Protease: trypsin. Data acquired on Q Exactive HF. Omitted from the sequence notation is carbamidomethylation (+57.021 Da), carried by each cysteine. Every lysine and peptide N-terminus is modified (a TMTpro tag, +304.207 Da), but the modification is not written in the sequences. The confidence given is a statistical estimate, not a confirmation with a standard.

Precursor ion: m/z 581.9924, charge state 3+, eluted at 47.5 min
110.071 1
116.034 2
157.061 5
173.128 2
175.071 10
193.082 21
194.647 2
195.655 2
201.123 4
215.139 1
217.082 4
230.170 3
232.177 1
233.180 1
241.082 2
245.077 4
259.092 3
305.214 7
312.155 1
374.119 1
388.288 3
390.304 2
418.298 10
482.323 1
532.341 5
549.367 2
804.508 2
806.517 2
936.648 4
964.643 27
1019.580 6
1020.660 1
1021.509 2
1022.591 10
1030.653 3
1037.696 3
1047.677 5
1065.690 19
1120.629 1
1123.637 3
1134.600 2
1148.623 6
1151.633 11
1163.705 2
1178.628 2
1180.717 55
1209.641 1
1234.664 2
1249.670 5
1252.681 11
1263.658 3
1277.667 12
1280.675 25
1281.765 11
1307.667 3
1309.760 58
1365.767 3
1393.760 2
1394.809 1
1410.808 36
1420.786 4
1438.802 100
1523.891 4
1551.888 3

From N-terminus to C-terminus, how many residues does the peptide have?
A total of 10 residues.

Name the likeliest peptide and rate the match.
1. LNKTDEEISS - confident

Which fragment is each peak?
* 1438.802 = b7
* 1309.760 = b6
* 1180.717 = b5
* 1410.808 = a7
* 964.643 = b3
* 193.082 = y2
* 1065.690 = b4
* 1281.765 = a6
* 175.071 = y2-H2O
* 418.298 = b1
* 305.214 = whole tag
* 532.341 = b2
* 1047.677 = b4-H2O
* 936.648 = a3
* 1523.891 = a8
* 245.077 = internal-DE
* 1420.786 = b7-H2O
* 217.082 = internal-TD
* 201.123 = internal-IS
* 1551.888 = b8
* 1037.696 = a4
* 259.092 = internal-EE
* 241.082 = internal-EE-H2O
* 390.304 = a1
* 173.128 = internal-IS-CO
* 374.119 = internal-DEE

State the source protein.
Syntaxin-binding protein 1 (Stxbp1, P61765), residues 585 to 594.

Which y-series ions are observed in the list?
y2.